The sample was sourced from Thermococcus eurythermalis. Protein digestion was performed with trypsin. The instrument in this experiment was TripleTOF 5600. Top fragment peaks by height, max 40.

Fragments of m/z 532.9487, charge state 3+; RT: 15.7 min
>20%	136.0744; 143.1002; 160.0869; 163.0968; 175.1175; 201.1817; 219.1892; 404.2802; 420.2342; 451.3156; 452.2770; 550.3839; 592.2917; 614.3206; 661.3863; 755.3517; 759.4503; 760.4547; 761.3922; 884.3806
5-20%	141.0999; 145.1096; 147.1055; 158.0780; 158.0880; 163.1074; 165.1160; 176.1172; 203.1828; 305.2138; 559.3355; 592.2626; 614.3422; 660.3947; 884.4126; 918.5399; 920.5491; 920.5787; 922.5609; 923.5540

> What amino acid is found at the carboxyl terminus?
That is lysine (K).

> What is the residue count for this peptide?
Residues: 8.

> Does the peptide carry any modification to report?
Yes, as follows: an iTRAQ 8-plex tag on the N-terminus and an iTRAQ 8-plex tag on K8.

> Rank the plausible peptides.
[iTRAQ8plex]-DGDYEYVK[iTRAQ8plex]
Probability: 0.99

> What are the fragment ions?
y1 +K[iTRAQ8plex] = 451.32 | y2 +V = 550.38 | b1 +[iTRAQ8plex]-D = 420.23 | b3 +GD = 592.29 | b4 +Y = 755.35 | b5 +E = 884.38 | Imm-Y = 136.07 | tag ion = 305.21

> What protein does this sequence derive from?
Deoxyribose-phosphate aldolase (deoC, A0A097QRW8), residues 104 to 111.

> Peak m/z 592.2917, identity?
Identity of m/z 592.2917: b3 - the first 3 residues (DGD), charge 1+.